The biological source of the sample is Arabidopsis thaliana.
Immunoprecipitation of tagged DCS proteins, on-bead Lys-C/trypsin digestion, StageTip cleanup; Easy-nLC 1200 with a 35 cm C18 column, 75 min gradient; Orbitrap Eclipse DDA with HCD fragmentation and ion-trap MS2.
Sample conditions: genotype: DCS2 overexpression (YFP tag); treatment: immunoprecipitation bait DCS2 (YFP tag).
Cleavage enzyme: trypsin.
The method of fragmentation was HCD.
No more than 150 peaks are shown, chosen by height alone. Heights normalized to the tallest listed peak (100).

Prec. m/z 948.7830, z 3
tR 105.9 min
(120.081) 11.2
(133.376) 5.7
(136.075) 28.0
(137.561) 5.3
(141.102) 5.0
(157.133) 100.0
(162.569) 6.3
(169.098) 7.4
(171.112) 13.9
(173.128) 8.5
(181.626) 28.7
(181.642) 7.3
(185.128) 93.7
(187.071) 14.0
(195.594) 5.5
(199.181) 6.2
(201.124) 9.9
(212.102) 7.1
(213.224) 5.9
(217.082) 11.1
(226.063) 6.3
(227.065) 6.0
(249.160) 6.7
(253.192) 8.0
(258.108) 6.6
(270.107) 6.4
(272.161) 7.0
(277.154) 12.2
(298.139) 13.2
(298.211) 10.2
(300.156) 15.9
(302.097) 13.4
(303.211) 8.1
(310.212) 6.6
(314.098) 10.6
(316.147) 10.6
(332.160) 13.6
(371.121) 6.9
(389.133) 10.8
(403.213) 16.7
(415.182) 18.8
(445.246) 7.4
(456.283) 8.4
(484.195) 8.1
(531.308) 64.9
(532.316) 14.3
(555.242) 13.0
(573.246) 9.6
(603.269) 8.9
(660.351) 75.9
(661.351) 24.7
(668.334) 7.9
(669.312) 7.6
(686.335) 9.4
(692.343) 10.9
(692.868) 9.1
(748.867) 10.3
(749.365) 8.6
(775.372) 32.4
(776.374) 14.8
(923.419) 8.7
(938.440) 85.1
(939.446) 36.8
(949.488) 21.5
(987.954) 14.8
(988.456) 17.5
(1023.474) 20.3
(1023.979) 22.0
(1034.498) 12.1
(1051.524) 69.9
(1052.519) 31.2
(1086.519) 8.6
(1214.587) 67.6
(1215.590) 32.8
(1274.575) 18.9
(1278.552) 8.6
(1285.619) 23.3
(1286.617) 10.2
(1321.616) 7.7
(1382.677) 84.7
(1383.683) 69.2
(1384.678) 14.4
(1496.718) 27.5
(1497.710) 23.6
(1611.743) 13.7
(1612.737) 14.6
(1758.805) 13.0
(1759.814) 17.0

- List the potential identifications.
  ALLGEDSLASEFDNPAYLYDEPMRK
Estimated confidence: 99%

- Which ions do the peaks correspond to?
  y2	303.211
y4	531.308
y5	660.351
y6	775.372
y7	938.440
y8	1051.524
y9	1214.587
y10	1285.619
y11	1382.677
y12	1496.718
y12^2+	748.867
y13	1611.743
y14	1758.805
y16^2+	987.954
y17^2+	1023.474
b2	185.128
b3	298.211
b7	686.335
b11	1086.519
y8-17	1034.498
y23-18^2+	1321.616
b7-18	668.334
a2	157.133
int PA-28	141.102
int PA	169.098
int LG	171.112
int SL-28	173.128
int GE	187.071
int SL	201.124
int NP	212.102
int SE	217.082
int YL-28	249.160
int SLA	272.161
int YL	277.154
int DSL-18	298.139
int LGE	300.156
int GED	302.097
int DSL	316.147
int PAY	332.160
int GEDS	389.133
int LGED	415.182
int PAYL	445.246
int YLYD	555.242
imm(F)	120.081
imm(Y)	136.075
y5 13C	661.351
y12^2+ 13C	749.365
y6 13C	776.374
y7 13C	939.446
y16^2+ 13C	988.456
y17^2+ 13C	1023.979
y8 13C	1052.519
y9 13C	1215.590
y10 13C	1286.617
y11 13C	1383.683
y11 13C2	1384.678
y12 13C	1497.710
y13 13C	1612.737
y14 13C	1759.814

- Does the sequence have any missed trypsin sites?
  No cut occurred after R24, so the count is 1.

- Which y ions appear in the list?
  y2, y4, y5, y6, y7, y8, y9, y10, y11, y12, y13, y14, y16 and y17.

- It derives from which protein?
  Histone deacetylase 14, chloroplastic (HDA14, Q941D6), residues 385 to 409; number of other genes with the same peptide: 3.

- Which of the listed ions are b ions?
  b2, b3, b7 and b11.